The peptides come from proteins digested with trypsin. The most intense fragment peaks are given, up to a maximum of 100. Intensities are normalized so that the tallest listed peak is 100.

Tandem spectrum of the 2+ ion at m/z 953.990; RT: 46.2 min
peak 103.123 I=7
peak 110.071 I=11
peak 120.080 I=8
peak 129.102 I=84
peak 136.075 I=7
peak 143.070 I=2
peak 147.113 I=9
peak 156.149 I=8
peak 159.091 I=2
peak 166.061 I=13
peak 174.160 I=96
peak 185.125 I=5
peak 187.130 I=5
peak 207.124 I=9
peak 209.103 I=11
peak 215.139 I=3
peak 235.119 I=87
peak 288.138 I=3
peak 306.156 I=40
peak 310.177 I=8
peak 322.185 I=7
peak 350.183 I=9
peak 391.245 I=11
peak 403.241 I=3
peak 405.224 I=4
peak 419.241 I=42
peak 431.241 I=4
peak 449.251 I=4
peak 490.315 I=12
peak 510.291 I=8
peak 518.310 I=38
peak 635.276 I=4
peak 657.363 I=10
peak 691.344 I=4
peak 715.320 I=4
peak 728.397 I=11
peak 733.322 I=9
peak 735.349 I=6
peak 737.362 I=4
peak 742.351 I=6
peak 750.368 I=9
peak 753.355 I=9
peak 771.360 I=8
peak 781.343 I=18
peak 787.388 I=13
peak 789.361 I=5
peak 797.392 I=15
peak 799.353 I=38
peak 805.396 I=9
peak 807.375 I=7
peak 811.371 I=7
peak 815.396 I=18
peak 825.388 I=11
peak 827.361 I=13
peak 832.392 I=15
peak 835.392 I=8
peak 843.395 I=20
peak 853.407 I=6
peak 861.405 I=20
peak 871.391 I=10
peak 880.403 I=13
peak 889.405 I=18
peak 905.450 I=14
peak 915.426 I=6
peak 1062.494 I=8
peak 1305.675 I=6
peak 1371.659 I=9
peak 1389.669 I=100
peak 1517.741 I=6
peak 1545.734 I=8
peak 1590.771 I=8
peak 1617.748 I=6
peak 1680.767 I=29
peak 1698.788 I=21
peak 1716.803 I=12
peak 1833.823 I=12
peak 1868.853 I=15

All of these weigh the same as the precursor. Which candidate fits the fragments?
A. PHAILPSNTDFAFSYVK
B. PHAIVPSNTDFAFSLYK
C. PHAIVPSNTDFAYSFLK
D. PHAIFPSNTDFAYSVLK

B; PHAIVPSNTDFAFSLYK.

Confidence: 99%
Assigned peaks: {"147.113": "y1", "310.177": "y2", "510.291": "y4", "657.363": "y5", "728.397": "y6", "1389.669": "y12", "905.450": "y16(2+)", "235.119": "b2", "306.156": "b3", "419.241": "b4", "518.310": "b5", "129.102": "y1-18", "1371.659": "y12-18", "207.124": "a2", "391.245": "a4", "490.315": "a5", "322.185": "int(HAI)", "110.071": "Imm-H", "120.080": "Imm-F", "136.075": "Imm-Y"}